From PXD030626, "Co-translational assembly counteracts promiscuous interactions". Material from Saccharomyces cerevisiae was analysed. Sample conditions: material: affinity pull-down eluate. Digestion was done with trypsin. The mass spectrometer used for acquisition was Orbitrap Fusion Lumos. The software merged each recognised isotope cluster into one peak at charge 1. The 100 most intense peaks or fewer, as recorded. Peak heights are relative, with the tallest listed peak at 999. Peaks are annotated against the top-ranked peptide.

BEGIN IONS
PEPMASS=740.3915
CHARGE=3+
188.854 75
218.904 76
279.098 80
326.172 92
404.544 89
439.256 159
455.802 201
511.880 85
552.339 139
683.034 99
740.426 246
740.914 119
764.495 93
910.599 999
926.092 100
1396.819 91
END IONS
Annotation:
279.098  internal YD
326.172  internal DIP
439.256  internal DIPL
455.802  y(8) 2+
552.339  internal PLLDI
910.599  y(8)
Candidate: INENENFGYDIPLLDIVLK (60%) or something else (40%)
Measured neutral mass: 2218.153 Da